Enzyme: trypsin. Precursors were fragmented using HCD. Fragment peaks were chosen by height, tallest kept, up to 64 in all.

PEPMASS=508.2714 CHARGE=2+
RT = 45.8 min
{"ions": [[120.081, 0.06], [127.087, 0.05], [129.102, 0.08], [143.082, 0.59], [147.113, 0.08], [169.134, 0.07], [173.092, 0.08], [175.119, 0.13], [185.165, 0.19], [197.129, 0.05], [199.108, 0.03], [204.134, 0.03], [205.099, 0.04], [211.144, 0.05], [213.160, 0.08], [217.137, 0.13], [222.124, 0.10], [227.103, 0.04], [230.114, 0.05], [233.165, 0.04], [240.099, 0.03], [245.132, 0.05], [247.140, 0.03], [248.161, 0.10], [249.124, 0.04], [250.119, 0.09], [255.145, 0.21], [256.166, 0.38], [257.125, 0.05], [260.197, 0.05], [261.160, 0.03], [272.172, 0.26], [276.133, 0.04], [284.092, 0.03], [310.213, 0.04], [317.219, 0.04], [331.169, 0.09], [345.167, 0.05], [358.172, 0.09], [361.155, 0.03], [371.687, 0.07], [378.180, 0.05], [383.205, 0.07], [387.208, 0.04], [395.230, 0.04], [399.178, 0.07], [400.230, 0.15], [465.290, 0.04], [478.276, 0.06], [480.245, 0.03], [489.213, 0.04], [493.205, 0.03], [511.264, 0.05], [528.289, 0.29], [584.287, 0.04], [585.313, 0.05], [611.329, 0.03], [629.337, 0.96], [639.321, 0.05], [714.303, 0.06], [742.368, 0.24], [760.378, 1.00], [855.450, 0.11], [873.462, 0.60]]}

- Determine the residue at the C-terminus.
  Arginine (R).

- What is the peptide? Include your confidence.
  (+43.01)-VLMTQQPR
Conf.: very strong, 99%

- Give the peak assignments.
  - 143.082: b1
- 175.119: y1
- 217.137: LM-CO internal
- 230.114: TQ internal
- 245.132: LM internal
- 255.145: y2-NH3
- 256.166: b2
- 257.125: QQ internal
- 272.172: y2
- 358.172: TQQ internal
- 361.155: MTQ internal
- 371.687: y6-H2O^2
- 383.205: y3-NH3
- 387.208: b3
- 400.230: y3
- 489.213: MTQQ internal
- 511.264: y4-NH3
- 528.289: y4
- 611.329: y5-H2O
- 629.337: y5
- 742.368: y6-H2O
- 760.378: y6
- 855.450: y7-H2O
- 873.462: y7